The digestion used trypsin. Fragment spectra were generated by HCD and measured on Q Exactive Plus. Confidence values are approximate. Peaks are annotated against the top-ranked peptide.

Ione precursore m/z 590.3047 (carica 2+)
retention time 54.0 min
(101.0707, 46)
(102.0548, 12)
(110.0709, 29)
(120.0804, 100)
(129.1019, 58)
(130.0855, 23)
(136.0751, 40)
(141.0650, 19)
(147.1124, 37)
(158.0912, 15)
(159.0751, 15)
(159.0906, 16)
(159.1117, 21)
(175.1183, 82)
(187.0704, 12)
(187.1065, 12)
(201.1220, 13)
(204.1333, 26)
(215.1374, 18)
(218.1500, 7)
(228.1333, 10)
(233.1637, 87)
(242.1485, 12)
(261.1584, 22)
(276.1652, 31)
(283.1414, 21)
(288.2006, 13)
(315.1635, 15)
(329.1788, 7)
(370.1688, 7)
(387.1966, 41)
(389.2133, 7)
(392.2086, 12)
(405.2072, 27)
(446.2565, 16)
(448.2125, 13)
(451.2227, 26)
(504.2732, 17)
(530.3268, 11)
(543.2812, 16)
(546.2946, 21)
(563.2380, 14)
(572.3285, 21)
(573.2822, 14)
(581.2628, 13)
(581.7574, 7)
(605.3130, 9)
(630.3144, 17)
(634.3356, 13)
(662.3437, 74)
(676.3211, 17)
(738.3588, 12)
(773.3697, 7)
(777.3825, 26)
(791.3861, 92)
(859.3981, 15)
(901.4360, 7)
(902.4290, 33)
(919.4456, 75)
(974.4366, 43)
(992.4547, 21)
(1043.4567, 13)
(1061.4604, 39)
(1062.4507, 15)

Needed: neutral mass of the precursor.
The neutral mass is 1178.595 Da, from (m/z − 1.00728) × 2.

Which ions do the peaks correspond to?
mz,ion
101.0707,imm Q
102.0548,imm E
120.0804,imm F
141.0650,int(GT-H2O)
158.0912,y1-NH3
159.0751,int(GT)
175.1183,y1
187.0704,int(EG)
201.1220,int(TV)
233.1637,a2
242.1485,int(LQ)
261.1584,b2
276.1652,y2
387.1966,y3-H2O
389.2133,b3
405.2072,y3
451.2227,y8-H2O++
504.2732,y4
662.3437,y6
676.3211,b6
773.3697,y7-H2O
791.3861,y7
901.4360,y8-H2O
919.4456,y8

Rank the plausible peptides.
FLQEGTVETR
Probability correct: 99%

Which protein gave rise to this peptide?
Sigma-54 dependent transcriptional regulator (VC_0665, Q9KU59), residues 256 to 265.

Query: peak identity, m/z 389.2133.
m/z 389.2133 = b3; the first 3 residues (FLQ), charge 1+.

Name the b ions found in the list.
b2, b3 and b6.

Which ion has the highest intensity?
That's imm F at m/z 120.0804, in other words the immonium ion of phenylalanine.